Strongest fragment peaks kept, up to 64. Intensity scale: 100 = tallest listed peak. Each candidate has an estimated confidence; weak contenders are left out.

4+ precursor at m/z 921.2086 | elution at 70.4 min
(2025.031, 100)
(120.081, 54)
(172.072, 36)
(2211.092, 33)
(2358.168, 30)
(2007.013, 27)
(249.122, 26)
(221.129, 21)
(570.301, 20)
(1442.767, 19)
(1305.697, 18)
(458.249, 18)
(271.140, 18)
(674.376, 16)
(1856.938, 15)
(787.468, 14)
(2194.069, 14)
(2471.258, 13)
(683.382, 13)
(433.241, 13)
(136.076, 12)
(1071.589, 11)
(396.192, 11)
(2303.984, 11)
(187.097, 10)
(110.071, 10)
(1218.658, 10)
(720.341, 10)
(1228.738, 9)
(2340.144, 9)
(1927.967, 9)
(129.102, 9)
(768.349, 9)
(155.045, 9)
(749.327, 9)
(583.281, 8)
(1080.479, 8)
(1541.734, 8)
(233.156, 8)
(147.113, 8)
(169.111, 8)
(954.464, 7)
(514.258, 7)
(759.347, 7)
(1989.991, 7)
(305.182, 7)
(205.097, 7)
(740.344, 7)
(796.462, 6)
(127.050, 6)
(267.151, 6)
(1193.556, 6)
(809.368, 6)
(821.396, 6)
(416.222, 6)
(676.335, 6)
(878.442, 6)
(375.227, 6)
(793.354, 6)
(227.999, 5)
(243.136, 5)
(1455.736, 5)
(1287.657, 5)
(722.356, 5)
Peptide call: GNVFANYSTGSILFGEPATNAQHSFFQLLHQGTK, leaning; else GNVFANYSTGSILFGEPATNAQHSFFQLIHQGTK, doubtful
I/L variants: identical fragment masses.
Observed mass: 3680.805 Da
Peak labels, taking the likeliest candidate:
(2025.031, 100) <y18>
(120.081, 54) <imm(F)>
(172.072, 36) <b2>
(2211.092, 33) <y20>
(2358.168, 30) <y21>
(2007.013, 27) <y18-H2O>
(249.122, 26) <?>
(221.129, 21) <?>
(570.301, 20) <y5>
(1442.767, 19) <y12>
(1305.697, 18) <y11>
(458.249, 18) <?>
(271.140, 18) <b3>
(674.376, 16) <?>
(1856.938, 15) <y16>
(787.468, 14) <?>
(2194.069, 14) <y20-NH3>
(2471.258, 13) <y22>
(683.382, 13) <y6>
(433.241, 13) <y4>
(136.076, 12) <imm(Y)>
(1071.589, 11) <y9>
(396.192, 11) <?>
(2303.984, 11) <?>
(187.097, 10) <?>
(110.071, 10) <imm(H)>
(1218.658, 10) <y10>
(720.341, 10) <?>
(1228.738, 9) <?>
(2340.144, 9) <y21-H2O>
(1927.967, 9) <y17>
(129.102, 9) <y1-H2O>
(768.349, 9) <?>
(155.045, 9) <b2-NH3>
(749.327, 9) <b7-NH3>
(583.281, 8) <int. PATNAQ>
(1080.479, 8) <b11-H2O>
(1541.734, 8) <?>
(233.156, 8) <?>
(147.113, 8) <y1>
(169.111, 8) <?>
(954.464, 7) <?>
(514.258, 7) <?>
(759.347, 7) <?>
(1989.991, 7) <?>
(305.182, 7) <y3>
(205.097, 7) <int. FG>
(740.344, 7) <?>
(796.462, 6) <y7>
(127.050, 6) <?>
(267.151, 6) <?>
(1193.556, 6) <b12-H2O>
(809.368, 6) <?>
(821.396, 6) <?>
(416.222, 6) <?>
(676.335, 6) <?>
(878.442, 6) <y15²⁺>
(375.227, 6) <?>
(793.354, 6) <?>
(227.999, 5) <?>
(243.136, 5) <?>
(1455.736, 5) <?>
(1287.657, 5) <?>
(722.356, 5) <?>

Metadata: Enzymatic digestion was performed using trypsin.